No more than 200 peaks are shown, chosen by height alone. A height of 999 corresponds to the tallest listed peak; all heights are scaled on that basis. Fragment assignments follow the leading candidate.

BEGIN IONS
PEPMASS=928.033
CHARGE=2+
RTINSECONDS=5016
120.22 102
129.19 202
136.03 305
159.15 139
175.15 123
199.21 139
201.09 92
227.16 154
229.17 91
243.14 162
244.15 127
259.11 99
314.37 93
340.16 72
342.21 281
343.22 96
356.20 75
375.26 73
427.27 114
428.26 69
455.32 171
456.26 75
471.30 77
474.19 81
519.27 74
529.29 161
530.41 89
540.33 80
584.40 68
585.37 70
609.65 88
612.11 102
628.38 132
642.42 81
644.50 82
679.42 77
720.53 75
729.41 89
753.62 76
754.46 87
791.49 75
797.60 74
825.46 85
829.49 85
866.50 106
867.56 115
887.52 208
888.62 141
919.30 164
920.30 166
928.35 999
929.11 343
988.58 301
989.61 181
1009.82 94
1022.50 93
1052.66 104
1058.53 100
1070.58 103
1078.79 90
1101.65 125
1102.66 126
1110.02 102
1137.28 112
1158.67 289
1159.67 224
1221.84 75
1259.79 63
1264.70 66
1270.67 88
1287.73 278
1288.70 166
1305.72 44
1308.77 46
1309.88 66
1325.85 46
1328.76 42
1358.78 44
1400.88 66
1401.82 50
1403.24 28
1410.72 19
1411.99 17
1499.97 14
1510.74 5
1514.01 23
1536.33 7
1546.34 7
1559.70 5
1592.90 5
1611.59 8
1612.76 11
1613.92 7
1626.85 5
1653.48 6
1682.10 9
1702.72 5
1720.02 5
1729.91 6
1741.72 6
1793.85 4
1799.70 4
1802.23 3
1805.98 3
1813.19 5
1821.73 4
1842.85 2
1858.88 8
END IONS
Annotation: 175.15 y1 +R, 529.29 y4 +PKE, 642.42 y5 +L, 729.41 y6 +S, 887.52 y8 +GT, 988.58 y9 +T, 1101.65 y10 +L, 1158.67 y11 +G, 1287.73 y12 +E, 644.50 y12²⁺, 1400.88 y13 +L, 1514.01 y14 +L, 227.16 b2 +LL, 342.21 b3 +D, 455.32 b4 +L, 754.46 b7 +LEG, 867.56 b8 +L, 1270.67 y12-NH3, 679.42 b6-H2O, 1308.77 b13-H2O, 199.21 a2, 314.37 a3, 427.27 a4, 540.33 a5, 919.30 parent-H2O²⁺, 888.62 y8 M+1, 989.61 y9 M+1, 1159.67 y11 M+1, 1288.70 y12 M+1, 1401.82 y13 M+1
Plausible peptides:
#1 LLDLLEGLTGTSLPKER: very high
PTMs: none; Chemical formula: C82H143N21O27; Share of listed intensity explained: 40%; Bonds covered: 12 of 16; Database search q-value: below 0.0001; Observed mass: 1854.051 Da; Stretches of unproven order: G10-T11, P14-E16

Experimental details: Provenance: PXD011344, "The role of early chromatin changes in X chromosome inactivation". The sample was obtained from Mus musculus. Sample conditions: strain: TX1072 female embryonic stem cell line or derived clone; material: embryonic stem cell nuclear extract; extract: anti-FLAG immunoprecipitation, on-bead digest. Proteolysis: trypsin. The instrument in this experiment was Orbitrap Fusion; ions were fragmented by HCD. Fragment m/z values are accurate only to about 0.5.